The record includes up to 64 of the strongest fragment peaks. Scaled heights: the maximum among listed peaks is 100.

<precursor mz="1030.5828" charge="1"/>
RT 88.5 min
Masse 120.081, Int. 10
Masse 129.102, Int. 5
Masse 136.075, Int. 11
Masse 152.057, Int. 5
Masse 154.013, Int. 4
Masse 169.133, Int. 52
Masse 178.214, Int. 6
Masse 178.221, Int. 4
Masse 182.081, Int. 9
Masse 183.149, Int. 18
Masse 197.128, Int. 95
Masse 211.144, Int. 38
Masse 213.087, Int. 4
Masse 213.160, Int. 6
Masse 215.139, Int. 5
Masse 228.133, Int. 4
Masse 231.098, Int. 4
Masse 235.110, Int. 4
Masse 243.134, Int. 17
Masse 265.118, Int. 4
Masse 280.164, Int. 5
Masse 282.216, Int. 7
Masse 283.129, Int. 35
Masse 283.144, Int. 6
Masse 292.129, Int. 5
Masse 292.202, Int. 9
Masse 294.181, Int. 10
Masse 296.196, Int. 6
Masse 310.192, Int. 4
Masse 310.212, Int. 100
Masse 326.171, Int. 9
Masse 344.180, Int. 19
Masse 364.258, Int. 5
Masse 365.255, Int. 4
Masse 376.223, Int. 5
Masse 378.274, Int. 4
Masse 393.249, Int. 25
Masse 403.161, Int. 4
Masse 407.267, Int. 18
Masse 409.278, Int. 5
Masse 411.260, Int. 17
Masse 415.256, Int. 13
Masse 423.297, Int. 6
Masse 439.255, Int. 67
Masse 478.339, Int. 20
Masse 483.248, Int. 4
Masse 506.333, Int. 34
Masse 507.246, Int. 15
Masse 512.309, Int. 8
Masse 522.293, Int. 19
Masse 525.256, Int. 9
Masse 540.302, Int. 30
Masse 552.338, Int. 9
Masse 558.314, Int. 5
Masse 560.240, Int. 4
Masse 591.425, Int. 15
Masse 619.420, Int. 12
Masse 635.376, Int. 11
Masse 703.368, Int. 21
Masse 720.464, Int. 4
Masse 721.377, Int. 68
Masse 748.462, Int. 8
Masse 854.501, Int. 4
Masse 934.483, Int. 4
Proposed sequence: LPVPVLETY
Probability: 0.99
Modifications: none | Chemical formula: C50H79N9O14 | Monoisotopic mass: 1029.5746 Da | Precursor mass error: +0.8 ppm | Matched intensity: 81% | Precursor neutral mass: 1029.576 Da | Stretches of unproven order: L1-P2
Explained peaks: 136.075: imm Y, 169.133: internal-PV-CO, 182.081: y1, 183.149: a2, 197.128: internal-PV, 211.144: b2, 213.087: internal-ET-H2O, 213.160: internal-VL, 215.139: internal-LE-CO, 231.098: internal-ET, 243.134: internal-LE, 265.118: y2-H2O, 282.216: a3, 283.129: y2, 294.181: internal-PVP, 296.196: internal-VPV, 310.212: b3, 326.171: internal-LET-H2O, 344.180: internal-LET, 393.249: internal-PVPV, 407.267: b4, 409.278: internal-VPVL, 439.255: internal-PVLE, 478.339: a5, 506.333: b5, 507.246: y4-H2O, 525.256: y4, 540.302: internal-PVLET, 591.425: a6, 619.420: b6, 635.376: internal-PVPVLE, 703.368: y6-H2O, 720.464: a7, 721.377: y6, 748.462: b7

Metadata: Sample from Homo sapiens. No protease digestion was performed before the peptides were measured. Tandem mass spectra were obtained on Orbitrap Fusion Lumos by means of HCD fragmentation.